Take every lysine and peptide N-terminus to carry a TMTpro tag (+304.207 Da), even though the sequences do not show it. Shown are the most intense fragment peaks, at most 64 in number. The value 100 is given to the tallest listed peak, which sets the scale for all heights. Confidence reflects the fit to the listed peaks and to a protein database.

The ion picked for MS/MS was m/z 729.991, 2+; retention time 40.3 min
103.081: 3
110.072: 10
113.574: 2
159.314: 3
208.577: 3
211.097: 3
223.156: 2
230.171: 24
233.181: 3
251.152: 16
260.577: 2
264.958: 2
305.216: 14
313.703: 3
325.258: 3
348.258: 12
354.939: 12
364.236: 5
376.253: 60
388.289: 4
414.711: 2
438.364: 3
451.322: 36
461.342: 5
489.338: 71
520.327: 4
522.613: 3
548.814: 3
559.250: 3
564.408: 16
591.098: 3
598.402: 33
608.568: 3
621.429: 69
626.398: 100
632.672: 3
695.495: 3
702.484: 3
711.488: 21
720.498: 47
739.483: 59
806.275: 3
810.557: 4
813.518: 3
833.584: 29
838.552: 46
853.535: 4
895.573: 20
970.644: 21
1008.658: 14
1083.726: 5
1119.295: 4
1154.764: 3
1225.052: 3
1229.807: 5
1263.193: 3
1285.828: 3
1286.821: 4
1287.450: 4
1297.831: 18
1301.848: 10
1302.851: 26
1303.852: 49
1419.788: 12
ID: ALHLVGLK
Match confidence: 0.99
Modified residues: only the fixed ones
Elemental formula: C56[13C]14H121N13[15N]4O15
Intensity explained: 74%
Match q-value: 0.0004
Source protein: Fatty acid synthase (Fasn, P19096)
Organism: Mus musculus
Residues the ladder does not order: none
Assignments:
y_1 451.32
y_2 564.41
y_3 621.43
y_4 720.50
y_5 833.58
y_6 970.64
y_7 1083.73
b_1 376.25
b_2 489.34
b_3 626.40
b_4 739.48
b_5 838.55
b_6 895.57
b_7 1008.66
y_4-H2O 702.48
a_1 348.26
a_2 461.34
a_3 598.40
a_4 711.49
a_5 810.56
internal-LH-CO 223.16
internal-LH 251.15
internal-LHL 364.24
immonium H 110.07
cleaved tag 305.22

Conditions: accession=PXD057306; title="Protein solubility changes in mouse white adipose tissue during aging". Sample organism: Mus musculus. The study examines how protein solubility (the insoluble proteome) changes in mouse white adipose tissue with aging. Soluble and insoluble tissue fractions were labeled with 18-plex TMT, pooled into one mix, and analyzed as a series of basic pH reverse phase fractions. Conditions of this sample: run type: fraction series; material: white adipose tissue; fraction: basic pH reverse phase fraction 12. The peptides come from proteins digested with trypsin. Mass spectrometer Q Exactive HF, fragmentation HCD.